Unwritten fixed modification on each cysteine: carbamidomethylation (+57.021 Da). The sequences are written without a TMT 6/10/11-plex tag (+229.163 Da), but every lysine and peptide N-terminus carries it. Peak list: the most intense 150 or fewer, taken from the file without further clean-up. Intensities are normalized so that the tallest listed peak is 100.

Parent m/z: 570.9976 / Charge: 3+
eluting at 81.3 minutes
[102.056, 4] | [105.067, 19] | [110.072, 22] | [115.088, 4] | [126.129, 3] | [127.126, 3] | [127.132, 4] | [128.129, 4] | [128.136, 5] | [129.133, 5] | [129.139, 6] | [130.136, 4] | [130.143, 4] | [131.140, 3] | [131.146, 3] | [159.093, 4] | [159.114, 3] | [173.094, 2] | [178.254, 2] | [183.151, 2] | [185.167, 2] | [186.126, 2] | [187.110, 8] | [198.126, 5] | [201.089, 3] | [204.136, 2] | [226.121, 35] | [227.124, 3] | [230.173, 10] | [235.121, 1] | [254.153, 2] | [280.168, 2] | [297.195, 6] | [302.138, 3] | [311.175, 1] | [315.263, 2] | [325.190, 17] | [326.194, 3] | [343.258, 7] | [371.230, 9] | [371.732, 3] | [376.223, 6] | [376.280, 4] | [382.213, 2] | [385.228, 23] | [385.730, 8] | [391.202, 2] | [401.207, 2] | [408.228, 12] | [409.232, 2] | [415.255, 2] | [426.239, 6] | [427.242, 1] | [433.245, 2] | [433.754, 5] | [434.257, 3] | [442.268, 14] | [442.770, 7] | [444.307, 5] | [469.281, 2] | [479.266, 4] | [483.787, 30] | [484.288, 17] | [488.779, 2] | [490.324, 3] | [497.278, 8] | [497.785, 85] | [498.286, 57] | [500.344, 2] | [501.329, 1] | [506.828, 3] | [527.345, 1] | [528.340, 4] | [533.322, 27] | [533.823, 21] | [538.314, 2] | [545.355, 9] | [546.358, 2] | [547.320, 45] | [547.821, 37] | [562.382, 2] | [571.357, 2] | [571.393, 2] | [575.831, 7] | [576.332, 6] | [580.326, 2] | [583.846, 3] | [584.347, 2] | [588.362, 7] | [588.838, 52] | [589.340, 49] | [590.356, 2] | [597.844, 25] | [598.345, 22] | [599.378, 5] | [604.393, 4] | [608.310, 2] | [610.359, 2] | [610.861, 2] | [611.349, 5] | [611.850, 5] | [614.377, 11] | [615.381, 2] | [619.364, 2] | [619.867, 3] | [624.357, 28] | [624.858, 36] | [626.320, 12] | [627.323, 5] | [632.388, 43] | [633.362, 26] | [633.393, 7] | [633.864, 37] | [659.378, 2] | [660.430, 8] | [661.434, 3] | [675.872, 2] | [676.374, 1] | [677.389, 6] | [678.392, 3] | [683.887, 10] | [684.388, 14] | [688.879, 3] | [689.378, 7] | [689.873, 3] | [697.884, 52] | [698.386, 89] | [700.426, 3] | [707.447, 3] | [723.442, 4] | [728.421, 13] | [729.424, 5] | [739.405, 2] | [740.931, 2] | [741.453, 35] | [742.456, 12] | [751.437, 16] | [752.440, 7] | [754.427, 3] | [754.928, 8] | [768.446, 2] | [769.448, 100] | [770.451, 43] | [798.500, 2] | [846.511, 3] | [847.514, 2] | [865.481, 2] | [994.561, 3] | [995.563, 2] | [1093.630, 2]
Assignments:
y1	376.280
y2	490.324
y4	660.430
y5	846.511
b2	415.255
b3	528.340
b4	599.378
b5	728.421
b6	865.481
b6++	433.245
a3	500.344
a5	700.426
immonium E	102.056
immonium H	110.072
immonium W	159.093
tag ion	230.173
reporter	126.129
reporter	127.126
reporter	127.132
reporter	128.129
reporter	128.136
reporter	129.133
reporter	129.139
reporter	130.136
reporter	130.143
reporter	131.140
reporter	131.146
y4 13C	661.434
b5 13C	729.424
y5 13C	847.514
Rank 1: ANIAEHWGLNK
How sure: high
Modified residues: only the fixed ones
Formula: C72[13C]8H125N19[15N]2O20
Intensity explained: 9%
Protein: Binding-protein-dependent transport systems inner membrane component (Dhaf_2551, B8FV69)
Position in protein: 58-68
Precursor neutral mass: 1709.971 Da

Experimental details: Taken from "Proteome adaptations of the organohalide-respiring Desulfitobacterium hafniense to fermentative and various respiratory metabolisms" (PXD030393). Derived from Desulfitobacterium hafniense DCB-2. Recorded for this sample: strain: DCB-2; material: cells; extract: OFF-Gel peptide fraction; fraction: 09. Digestion was done with trypsin. These are HCD spectra acquired on Orbitrap Fusion Lumos.